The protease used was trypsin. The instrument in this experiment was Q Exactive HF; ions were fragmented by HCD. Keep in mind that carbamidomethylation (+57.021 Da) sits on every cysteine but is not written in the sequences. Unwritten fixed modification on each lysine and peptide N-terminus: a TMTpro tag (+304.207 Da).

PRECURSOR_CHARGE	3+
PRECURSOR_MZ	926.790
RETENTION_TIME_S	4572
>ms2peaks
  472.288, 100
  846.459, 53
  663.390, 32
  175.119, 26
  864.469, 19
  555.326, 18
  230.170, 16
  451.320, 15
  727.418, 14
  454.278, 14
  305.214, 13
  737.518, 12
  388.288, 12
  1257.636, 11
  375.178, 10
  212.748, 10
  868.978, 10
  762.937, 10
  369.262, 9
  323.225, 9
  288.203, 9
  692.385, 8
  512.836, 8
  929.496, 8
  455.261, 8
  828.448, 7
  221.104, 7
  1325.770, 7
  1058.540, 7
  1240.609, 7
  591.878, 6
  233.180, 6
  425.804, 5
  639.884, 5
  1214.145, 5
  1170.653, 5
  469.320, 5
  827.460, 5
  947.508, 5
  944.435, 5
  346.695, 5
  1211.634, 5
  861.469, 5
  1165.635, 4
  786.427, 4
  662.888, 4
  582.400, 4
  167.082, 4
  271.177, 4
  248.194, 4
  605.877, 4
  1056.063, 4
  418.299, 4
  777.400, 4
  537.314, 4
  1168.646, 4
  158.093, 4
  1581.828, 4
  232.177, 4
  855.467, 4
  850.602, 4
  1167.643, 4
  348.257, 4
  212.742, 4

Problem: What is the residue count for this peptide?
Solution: Residues: 18.

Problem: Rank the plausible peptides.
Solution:
1. KLSSWDQAET(+79.97)PGHT(+79.97)PSLR	0.98

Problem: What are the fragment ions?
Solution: y1-NH3 (158.093); y1 (175.119); y2-NH3 (271.177); y2 (288.203); cleaved tag (305.214); y6-H3PO4^2+ (346.695); b1^2+ (369.262); b2^2+ (425.804); y4-H2O (454.278); y4-NH3 (455.261); b3^2+ (469.320); y4 (472.288); b4^2+ (512.836); y5-H3PO4 (555.326); b5^2+ (605.877); b6^2+ (663.390); y6-H3PO4 (692.385); b7^2+ (727.418); b1 (737.518); b8^2+ (762.937); b9^2+ (827.460); y8-H3PO4 (846.459); b2 (850.602); b10-H3PO4^2+ (868.978); y8 (944.435); b6 (1325.770)

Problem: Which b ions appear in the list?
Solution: b1, b2, b3, b4, b5, b6, b7, b8 and b9.

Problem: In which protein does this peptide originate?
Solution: Splicing factor 3B subunit 1 (Sf3b1, Q99NB9), residues 214 to 231.

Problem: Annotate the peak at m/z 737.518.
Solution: Assignment for m/z 737.518: b1, i.e. the first residue (K), charge 1+.